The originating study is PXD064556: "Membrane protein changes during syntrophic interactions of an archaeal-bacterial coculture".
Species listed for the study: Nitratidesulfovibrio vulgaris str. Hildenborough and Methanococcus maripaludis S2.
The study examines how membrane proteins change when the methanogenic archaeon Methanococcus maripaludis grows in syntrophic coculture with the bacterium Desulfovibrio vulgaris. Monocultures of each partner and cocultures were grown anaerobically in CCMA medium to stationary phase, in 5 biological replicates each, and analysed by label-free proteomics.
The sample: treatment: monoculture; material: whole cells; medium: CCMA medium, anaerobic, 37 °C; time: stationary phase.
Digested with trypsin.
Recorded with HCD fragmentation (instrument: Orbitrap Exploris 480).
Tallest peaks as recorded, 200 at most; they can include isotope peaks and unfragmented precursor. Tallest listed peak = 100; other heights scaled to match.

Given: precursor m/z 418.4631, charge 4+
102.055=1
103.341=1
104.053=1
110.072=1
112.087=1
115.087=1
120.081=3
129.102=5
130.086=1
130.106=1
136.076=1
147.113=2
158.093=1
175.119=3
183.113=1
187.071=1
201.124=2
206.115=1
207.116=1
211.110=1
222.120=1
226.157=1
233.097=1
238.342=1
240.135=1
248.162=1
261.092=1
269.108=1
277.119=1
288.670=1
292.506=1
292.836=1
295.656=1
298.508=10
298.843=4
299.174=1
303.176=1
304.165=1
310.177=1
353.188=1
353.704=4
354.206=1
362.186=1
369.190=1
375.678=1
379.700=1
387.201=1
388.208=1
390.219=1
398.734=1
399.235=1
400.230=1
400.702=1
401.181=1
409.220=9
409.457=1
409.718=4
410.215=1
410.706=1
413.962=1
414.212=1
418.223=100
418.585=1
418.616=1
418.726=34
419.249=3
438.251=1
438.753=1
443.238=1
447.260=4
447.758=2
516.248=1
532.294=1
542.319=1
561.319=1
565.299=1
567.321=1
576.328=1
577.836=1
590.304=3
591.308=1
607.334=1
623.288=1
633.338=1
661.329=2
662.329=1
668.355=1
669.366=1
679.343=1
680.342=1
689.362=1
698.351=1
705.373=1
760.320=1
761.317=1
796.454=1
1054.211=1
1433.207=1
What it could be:
  EKFEEDPKEKYTK | almost certain, 99%
Error: +2.0 ppm; Measured neutral mass: 1669.823 Da
Identified fragments:
a1	102.055
F immonium	120.081
y1-H2O	129.102
y1-NH3	130.086
y1-H2O M+1	130.106
Y immonium	136.076
y1	147.113
y3^2+	206.115
b2-H2O	240.135
y2	248.162
y7^3+	298.508
y7^3+ M+1	298.843
y7^3+ M+2	299.174
b3-H2O	387.201
y6-NH3^2+	390.219
y6^2+	398.734
y6^2+ M+1	399.235
prec-H2O^4+	413.962
prec-NH3^4+	414.212
y7-H2O^2+	438.251
y7-NH3^2+	438.753
y7^2+	447.260
y7^2+ M+1	447.758
b4-H2O	516.248
y5	668.355
y11-H2O^2+	698.351
b6-H2O	760.320
b6-H2O M+1	761.317
y6	796.454